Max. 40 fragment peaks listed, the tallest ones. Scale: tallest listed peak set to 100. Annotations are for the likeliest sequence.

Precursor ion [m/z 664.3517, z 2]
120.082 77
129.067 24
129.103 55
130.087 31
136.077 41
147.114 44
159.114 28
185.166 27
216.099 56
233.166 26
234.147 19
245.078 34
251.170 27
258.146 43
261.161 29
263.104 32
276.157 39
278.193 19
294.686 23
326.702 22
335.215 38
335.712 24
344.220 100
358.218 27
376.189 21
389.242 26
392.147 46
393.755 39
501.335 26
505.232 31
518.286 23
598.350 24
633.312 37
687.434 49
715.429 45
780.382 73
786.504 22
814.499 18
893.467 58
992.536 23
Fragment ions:
* 147.114 = y1
* 234.147 = y2
* 216.099 = b2
* 129.103 = y1-H2O
* 130.087 = y1-NH3
* 120.082 = immonium F
* 136.077 = immonium Y
Proposed peptide: TNYEFLVQVSK
Chance of being right: 0.90
Elemental formula: C61H94N14O19
Precursor error: +5.2 ppm
Explained intensity: 22%
Organism: Mycolicibacterium smegmatis
Measured neutral mass: 1326.689 Da
Stretches of unproven order: T1-N2, Y3-V9

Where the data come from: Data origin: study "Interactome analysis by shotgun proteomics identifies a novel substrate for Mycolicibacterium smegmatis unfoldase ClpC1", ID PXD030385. The biological source of the sample is Mycolicibacterium smegmatis MC2 155. Recorded for this sample: strain: MC2155; treatment: anti-FLAG co-immunoprecipitation. The proteins had been digested by trypsin. Measured on Q Exactive.